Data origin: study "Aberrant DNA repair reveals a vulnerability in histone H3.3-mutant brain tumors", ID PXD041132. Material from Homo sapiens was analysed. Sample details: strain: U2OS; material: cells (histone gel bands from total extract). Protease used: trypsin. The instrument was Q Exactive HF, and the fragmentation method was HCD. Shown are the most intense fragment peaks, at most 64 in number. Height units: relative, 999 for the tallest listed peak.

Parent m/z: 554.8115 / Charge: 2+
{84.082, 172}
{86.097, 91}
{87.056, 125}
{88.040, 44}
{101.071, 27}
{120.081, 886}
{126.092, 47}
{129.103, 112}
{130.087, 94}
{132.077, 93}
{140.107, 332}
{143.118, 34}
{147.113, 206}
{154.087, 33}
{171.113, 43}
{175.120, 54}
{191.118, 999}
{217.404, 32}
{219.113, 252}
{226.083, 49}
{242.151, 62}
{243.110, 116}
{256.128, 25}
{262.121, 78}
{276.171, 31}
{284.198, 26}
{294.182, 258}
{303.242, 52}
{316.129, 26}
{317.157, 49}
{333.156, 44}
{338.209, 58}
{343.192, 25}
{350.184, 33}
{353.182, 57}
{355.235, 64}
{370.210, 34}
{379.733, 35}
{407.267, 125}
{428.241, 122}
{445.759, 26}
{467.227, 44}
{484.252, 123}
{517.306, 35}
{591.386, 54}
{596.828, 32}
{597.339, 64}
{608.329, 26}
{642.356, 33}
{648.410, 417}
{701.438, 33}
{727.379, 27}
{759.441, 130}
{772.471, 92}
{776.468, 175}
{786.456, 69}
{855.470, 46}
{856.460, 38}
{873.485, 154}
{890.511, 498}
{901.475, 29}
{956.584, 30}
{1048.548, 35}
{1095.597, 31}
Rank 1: AFNQGK[Propionyl]IFK
Match confidence: very likely, 90%
Elemental formula: C53H81N13O13; Calculated mass: 1107.6077 Da; Intensity explained: 74%; Backbone bonds with an ion: 7 of 8; Protein match: Elongation factor 1-gamma (EEF1G, P26641); Position in protein: 429-437; Species: Homo sapiens
Assignments:
{84.082, 172} = imm(K-NH3)
{86.097, 91} = imm(L/I)
{87.056, 125} = imm(N)
{88.040, 44} = ?
{101.071, 27} = imm(Q)
{120.081, 886} = imm(F)
{126.092, 47} = ?
{129.103, 112} = y1-H2O
{130.087, 94} = y1-NH3
{132.077, 93} = ?
{140.107, 332} = ?
{143.118, 34} = ?
{147.113, 206} = y1
{154.087, 33} = ?
{171.113, 43} = ?
{175.120, 54} = ?
{191.118, 999} = a2
{217.404, 32} = ?
{219.113, 252} = b2
{226.083, 49} = ?
{242.151, 62} = int(GK[Propionyl])
{243.110, 116} = int(NQ)
{256.128, 25} = ?
{262.121, 78} = int(FN)
{276.171, 31} = y2-H2O
{284.198, 26} = ?
{294.182, 258} = y2
{303.242, 52} = ?
{316.129, 26} = b3-NH3
{317.157, 49} = ?
{333.156, 44} = b3
{338.209, 58} = ?
{343.192, 25} = ?
{350.184, 33} = ?
{353.182, 57} = ?
{355.235, 64} = int(GK[Propionyl]I)
{370.210, 34} = int(QGK[Propionyl])
{379.733, 35} = ?
{407.267, 125} = y3
{428.241, 122} = ?
{445.759, 26} = y7++
{467.227, 44} = ?
{484.252, 123} = int(NQGK[Propionyl])
{517.306, 35} = ?
{591.386, 54} = y4
{596.828, 32} = ?
{597.339, 64} = ?
{608.329, 26} = ?
{642.356, 33} = ?
{648.410, 417} = y5
{701.438, 33} = ?
{727.379, 27} = ?
{759.441, 130} = y6-NH3
{772.471, 92} = ?
{776.468, 175} = y6
{786.456, 69} = ?
{855.470, 46} = ?
{856.460, 38} = ?
{873.485, 154} = y7-NH3
{890.511, 498} = y7
{901.475, 29} = ?
{956.584, 30} = ?
{1048.548, 35} = ?
{1095.597, 31} = ?